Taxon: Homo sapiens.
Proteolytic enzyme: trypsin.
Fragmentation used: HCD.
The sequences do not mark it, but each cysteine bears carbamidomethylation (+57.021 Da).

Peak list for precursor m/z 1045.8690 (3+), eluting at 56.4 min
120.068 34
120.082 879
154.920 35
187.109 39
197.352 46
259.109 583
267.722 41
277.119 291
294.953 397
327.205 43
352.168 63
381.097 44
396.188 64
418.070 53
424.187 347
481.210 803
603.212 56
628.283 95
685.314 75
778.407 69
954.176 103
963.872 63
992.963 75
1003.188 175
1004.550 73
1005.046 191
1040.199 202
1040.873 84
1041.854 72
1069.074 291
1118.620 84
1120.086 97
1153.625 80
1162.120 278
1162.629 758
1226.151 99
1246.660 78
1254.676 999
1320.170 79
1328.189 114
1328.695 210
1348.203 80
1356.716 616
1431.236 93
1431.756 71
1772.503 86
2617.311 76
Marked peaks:
ion	m/z
y(17)^2+	1004.55
y(18)^2+	1069.07
y(19)^2+	1118.62
y(20)^2+	1162.12
y(21)^2+	1226.15
y(22)^2+	1254.68
y(23)^2+	1328.19
y(24)^2+	1356.72
b(2)	277.12
b(3)	424.19
b(4)	481.21
b(5)	628.28
y(20)-NH3^2+	1153.63
y(24)-NH3^2+	1348.20
b(2)-H2O	259.11
a(3)	396.19
precursor-NH3^3+	1040.20
internal SV	187.11
internal FFG	352.17
F immonium	120.08
y(20)^2+ isotope	1162.63
y(23)^2+ isotope	1328.70
Leading candidate: [+42.0106]-SFFGFGQSVEVEILLNDAESRKRAEHK
P(correct): 0.90
Also possible: none close
Modified residues: acetylation on the N-terminus
Calculated mass: 3134.5785 Da
Precursor mass error: +2.1 ppm
Intensity explained: 76%
Protein: Vacuolar protein sorting-associated protein 26B (VPS26B, Q4G0F5)
Position in protein: 2-28
Precursor neutral mass: 3134.585 Da
Residues the ladder does not order: S1-F2, V11-K27